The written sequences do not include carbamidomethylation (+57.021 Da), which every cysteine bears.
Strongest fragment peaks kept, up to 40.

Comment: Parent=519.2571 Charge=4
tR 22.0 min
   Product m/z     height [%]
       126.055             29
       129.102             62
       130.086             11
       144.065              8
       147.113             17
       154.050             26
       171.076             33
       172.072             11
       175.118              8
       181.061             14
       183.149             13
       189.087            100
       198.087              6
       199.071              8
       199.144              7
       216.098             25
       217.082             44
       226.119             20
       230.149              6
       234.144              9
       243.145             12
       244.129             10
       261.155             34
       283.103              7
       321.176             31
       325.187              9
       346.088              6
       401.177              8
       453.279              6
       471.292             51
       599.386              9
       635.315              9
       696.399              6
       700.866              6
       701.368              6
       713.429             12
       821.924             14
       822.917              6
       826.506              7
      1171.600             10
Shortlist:
* SESQGNATKN(deam)DDLNKPINK: 95%
Chemical formula: C84H140N26O35
Mass error: +0.9 ppm
Cleavages seen: 10 of 18
From protein: Sister chromatid cohesion protein PDS5 homolog A (PDS5A, Q29RF7)
Location: 1276-1294
Species: Homo sapiens
Precursor neutral mass: 2072.999 Da
Residues the ladder does not order: S1-E2, S3-Q4, G5-A7, T8-K9, N10-D12, P16-I17
Matched peaks: y1 (147.11) | y2 (261.16) | y4 (471.29) | y5 (599.39) | y6 (713.43) | y7 (826.51) | y10 (1171.60) | y12²⁺ (700.87) | y15²⁺ (821.92) | b2 (217.08) | y1-H2O (129.10) | y1-NH3 (130.09) | y2-H2O (243.15) | y2-NH3 (244.13) | y4-H2O (453.28) | y6-NH3 (696.40) | b2-H2O (199.07) | a2 (189.09) | internal GN (172.07) | internal SQ-H2O (198.09) | internal SQ (216.10) | internal TK (230.15) | internal PIN (325.19) | internal N(deam)DD (346.09) | y12²⁺ isotope (701.37)

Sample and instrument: The biological material was derived from Homo sapiens. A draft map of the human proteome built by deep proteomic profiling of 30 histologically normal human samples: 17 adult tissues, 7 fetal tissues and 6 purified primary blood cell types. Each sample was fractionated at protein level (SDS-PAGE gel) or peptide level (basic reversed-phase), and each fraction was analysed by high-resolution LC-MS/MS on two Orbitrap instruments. The proteins had been digested by trypsin. For these spectra the fragmentation method was HCD.